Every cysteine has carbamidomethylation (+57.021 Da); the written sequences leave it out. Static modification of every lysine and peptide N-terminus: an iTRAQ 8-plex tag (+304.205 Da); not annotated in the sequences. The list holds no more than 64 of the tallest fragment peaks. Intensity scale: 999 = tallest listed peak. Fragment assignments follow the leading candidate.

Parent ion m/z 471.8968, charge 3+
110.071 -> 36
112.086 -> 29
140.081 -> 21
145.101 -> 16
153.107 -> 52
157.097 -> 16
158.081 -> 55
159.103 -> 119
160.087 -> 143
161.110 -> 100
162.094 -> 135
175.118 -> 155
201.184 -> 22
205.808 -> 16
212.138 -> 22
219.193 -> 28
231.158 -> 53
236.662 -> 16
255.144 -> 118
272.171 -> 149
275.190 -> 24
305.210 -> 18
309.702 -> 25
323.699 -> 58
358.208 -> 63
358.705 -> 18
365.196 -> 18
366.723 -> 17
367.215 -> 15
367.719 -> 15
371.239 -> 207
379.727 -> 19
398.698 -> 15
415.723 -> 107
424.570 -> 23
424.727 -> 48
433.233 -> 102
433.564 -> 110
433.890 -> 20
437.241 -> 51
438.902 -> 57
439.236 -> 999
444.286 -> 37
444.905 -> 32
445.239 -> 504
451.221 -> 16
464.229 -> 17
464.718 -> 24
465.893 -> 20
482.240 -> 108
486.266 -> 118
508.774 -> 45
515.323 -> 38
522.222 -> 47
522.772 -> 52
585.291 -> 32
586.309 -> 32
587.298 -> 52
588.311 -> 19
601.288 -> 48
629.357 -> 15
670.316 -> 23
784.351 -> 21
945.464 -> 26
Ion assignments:
imm. R-NH3	112.09
y1	175.12
b1 2+	231.16
y2-NH3	255.14
y2	272.17
intact tag	305.21
b3 2+	323.70
b4-H3PO4 2+	358.21
b4-H3PO4 2+ isotope	358.71
y3	371.24
b5-H3PO4 2+	415.72
precursor-H3PO4 3+	439.24
precursor-H2O 3+	465.89
y4	486.27
b2-NH3	515.32
b6 2+	522.22
b7-H3PO4 2+	522.77
y5	601.29
y6-H3PO4	670.32
y7-H3PO4	784.35
b6-H3PO4	945.46
Likeliest peptide: RANS[Phospho]DDVPR
ID confidence: 0.99
Calculated mass: 1412.6716 Da
Precursor error: -2.1 ppm
Matched intensity: 51%
Cleavages seen: 7 of 8
Residues whose order the peaks leave open: A2-N3

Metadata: The sample was taken from Phaeodactylum tricornutum. Conditions of this sample: material: cells; fraction: fraction 2. Instrument of acquisition: LTQ Orbitrap Velos.